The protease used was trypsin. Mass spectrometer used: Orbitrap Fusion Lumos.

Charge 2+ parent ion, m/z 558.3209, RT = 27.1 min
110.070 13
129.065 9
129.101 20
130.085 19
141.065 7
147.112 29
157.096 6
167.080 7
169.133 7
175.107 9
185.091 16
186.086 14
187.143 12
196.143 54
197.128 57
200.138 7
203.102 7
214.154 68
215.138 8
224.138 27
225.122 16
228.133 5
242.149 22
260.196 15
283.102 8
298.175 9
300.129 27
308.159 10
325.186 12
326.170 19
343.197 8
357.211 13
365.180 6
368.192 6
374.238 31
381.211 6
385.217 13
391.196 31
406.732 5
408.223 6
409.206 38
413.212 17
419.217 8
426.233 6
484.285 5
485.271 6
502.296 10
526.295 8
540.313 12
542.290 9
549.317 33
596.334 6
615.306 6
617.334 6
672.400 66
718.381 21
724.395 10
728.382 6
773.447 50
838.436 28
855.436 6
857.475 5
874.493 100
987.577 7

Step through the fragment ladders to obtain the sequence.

Charge 2+ and m/z 558.3209 put the neutral mass of the precursor at 1114.627 Da.

y series | from C-terminus | start H2O + H+ (19.018):
y1 147.112: +128.094 = K
y2 260.196: +113.084 = L/I
y3 374.238: +114.042 = N
y4 502.296: +128.058 = Q
y6 672.400: +170.104 = a gap that fits A + V, or G + L/I (order open)
y7 773.447: +101.047 = T
y8 874.493: +101.046 = T
y9 987.577: +113.084 = L/I
From: last y ion; to: whole peptide (MH+); difference: 128.06 = Q

b ions, from the N-terminus, starting at a proton (1.007):
b2 242.149: +241.142 = a gap that fits L/I + Q (order open)
b3 343.197: +101.048 = T

Putting the steps together: QLTT[gap 170.104]QNLK. This is not a full sequence. I and L are not distinguished.

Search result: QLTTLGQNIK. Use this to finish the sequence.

LG accounts for the 170.104 gap (calc. 170.106).
Its calculated mass is 1114.635 Da, and the precursor gives 1114.627.

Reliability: 0.99
Labelled peaks: 129.101: y_1-H2O; 130.085: y_1-NH3; 147.112: y_1; 175.107: internal-TT-CO; 185.091: internal-TT-H2O; 186.086: internal-GQ; 187.143: internal-LT-CO; 197.128: internal-LT-H2O; 200.138: internal-NI-CO; 203.102: internal-TT; 214.154: a_2; 215.138: internal-LT; 224.138: b_2-H2O; 225.122: b_2-NH3; 228.133: internal-NI; 242.149: b_2; 260.196: y_2; 300.129: internal-GQN; 325.186: b_3-H2O; 326.170: b_3-NH3; 343.197: b_3; 357.211: y_3-NH3; 374.238: y_3; 413.212: internal-LGQN; 426.233: b_4-H2O; 484.285: y_4-H2O; 485.271: y_4-NH3; 502.296: y_4; 542.290: y_5-NH3; 549.317: precursor-H2O++; 596.334: b_6-H2O; 672.400: y_6; 724.395: b_7-H2O; 773.447: y_7; 838.436: b_8-H2O; 857.475: y_8-NH3; 874.493: y_8; 987.577: y_9